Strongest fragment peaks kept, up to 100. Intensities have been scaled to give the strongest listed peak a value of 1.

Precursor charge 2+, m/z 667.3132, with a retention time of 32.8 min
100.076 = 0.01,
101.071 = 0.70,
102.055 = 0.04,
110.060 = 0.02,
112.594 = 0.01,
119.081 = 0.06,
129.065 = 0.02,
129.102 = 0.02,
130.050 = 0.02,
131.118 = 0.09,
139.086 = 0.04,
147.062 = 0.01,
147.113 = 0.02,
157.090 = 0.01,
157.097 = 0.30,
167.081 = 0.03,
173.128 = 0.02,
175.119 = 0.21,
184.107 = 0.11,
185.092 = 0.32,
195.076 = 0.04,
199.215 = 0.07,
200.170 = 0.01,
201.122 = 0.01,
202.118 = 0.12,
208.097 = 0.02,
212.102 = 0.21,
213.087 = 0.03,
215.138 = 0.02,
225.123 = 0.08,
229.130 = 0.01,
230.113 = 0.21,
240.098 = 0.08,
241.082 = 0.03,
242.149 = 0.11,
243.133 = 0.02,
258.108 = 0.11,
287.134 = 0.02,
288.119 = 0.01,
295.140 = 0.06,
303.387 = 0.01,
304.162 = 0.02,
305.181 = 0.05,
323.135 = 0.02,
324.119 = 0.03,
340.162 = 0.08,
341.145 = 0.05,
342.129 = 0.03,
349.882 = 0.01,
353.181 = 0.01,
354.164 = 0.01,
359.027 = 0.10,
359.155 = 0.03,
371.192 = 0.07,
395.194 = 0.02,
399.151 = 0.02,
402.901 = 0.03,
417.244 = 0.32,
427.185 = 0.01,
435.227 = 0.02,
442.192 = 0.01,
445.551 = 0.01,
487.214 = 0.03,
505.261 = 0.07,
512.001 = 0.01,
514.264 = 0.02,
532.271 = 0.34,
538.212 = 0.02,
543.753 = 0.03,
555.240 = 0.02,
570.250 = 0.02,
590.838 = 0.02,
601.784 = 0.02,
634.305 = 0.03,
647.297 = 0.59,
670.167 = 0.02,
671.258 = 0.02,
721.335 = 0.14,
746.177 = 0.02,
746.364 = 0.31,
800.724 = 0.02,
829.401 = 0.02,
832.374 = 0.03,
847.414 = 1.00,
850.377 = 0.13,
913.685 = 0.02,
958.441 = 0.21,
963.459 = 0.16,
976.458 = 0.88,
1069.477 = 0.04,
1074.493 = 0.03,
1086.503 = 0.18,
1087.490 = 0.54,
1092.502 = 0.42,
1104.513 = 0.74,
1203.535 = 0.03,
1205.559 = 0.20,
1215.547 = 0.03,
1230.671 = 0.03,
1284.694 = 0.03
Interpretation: (cam)-ATQETVDDLER, probability 85%
Modified residues: carbamidomethylation on the N-terminus
Molecular formula: C53H88N16O24
Mass error: -2.9 ppm
Matched intensity: 69%
Cleavages seen: 10 of 10
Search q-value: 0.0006
Peaks accounted for: 175.119 (y(1)), 304.162 (y(2)), 417.244 (y(3)), 532.271 (y(4)), 647.297 (y(5)), 746.364 (y(6)), 847.414 (y(7)), 976.458 (y(8)), 1104.513 (y(9)), 1205.559 (y(10)), 129.065 (b(1)), 230.113 (b(2)), 487.214 (b(4)), 287.134 (y(2)-NH3), 514.264 (y(4)-H2O), 829.401 (y(7)-H2O), 958.441 (y(8)-H2O), 1086.503 (y(9)-H2O), 1087.490 (y(9)-NH3), 543.753 (y(9)-H2O²⁺), 212.102 (b(2)-H2O), 340.162 (b(3)-H2O), 341.145 (b(3)-NH3), 570.250 (b(5)-H2O), 101.071 (a(1)), 202.118 (a(2)), 173.128 (TV-CO internal), 201.122 (TV internal), 215.138 (LE-CO internal), 225.123 (LE-H2O internal), 240.098 (QE-H2O internal), 243.133 (LE internal), 258.108 (QE internal), 359.155 (TQE internal), 102.055 (E immonium)

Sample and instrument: The biological source of the sample is Schistosoma mansoni. Experimental condition: material: esophageal fragment of adult worm; time: adult, 45 days after mouse infection. Enzyme used for proteolysis: trypsin. Analysis was carried out on Q Exactive HF.